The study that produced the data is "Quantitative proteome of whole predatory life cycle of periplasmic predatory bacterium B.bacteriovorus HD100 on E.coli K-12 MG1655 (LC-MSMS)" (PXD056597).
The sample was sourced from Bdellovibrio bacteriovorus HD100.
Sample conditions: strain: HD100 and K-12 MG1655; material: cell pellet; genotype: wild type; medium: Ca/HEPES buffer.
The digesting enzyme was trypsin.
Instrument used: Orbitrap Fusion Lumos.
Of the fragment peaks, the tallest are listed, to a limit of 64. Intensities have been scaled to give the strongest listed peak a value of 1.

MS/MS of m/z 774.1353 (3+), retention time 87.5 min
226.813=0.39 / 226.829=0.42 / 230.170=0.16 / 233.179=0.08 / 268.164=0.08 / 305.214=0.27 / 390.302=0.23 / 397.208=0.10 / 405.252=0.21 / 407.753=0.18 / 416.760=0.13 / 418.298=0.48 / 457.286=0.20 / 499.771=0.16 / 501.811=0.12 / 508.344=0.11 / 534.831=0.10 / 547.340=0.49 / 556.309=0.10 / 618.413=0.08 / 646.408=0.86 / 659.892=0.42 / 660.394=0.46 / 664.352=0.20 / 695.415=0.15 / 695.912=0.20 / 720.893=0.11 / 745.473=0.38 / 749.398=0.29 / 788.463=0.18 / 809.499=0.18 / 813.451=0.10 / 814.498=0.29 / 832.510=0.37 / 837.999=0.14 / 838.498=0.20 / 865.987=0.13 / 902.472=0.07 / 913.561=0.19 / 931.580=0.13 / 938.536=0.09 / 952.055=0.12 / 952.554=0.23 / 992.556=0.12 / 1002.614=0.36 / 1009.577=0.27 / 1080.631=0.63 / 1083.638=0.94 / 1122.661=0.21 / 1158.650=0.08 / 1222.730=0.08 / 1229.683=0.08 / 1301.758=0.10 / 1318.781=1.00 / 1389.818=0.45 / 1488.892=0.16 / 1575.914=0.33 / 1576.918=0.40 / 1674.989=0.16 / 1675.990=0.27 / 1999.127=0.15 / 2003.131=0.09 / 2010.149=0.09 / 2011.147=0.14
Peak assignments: y4 at 809.499; y4++ at 405.252; y5 +E at 938.536; y6 +A at 1009.577; y7 +L at 1122.661; y9 +PV at 1318.781; y9++ at 659.892; y10 +A at 1389.818; y10++ at 695.415; y11 +V at 1488.892; y12 +S at 1575.914; y12++ at 788.463; y13 +V at 1674.989; y13++ at 837.999; y15++ +EV at 952.055; b1 +(+304.21)-I at 418.298; b2 +E at 547.340; b3 +V at 646.408; b4 +V at 745.473; b5 +S at 832.510; b6 +V at 931.580; b7 +A at 1002.614; y6-NH3 at 992.556; y9-NH3 at 1301.758; b5-H2O at 814.498; b6-H2O at 913.561; a1 at 390.302; a3 at 618.413; int. VAP at 268.164; tag ion at 305.214; y9++ isotope at 660.394; y10++ isotope at 695.912; y13++ isotope at 838.498; y15++ isotope at 952.554; y12 isotope at 1576.918; y13 isotope at 1675.990
ID: (+304.21)-IEVVSVAPVLAEAMK(+304.21)R
Confidence in the match: 0.99
PTMs: a TMTpro tag on the N-terminus and a TMTpro tag on K15
Calculated mass: 2319.3845 Da
Precursor error: -0.2 ppm
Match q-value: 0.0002
Organism: Bdellovibrio bacteriovorus
Measured neutral mass: 2319.384 Da
Residues the ladder does not order: P8-V9, A13-R16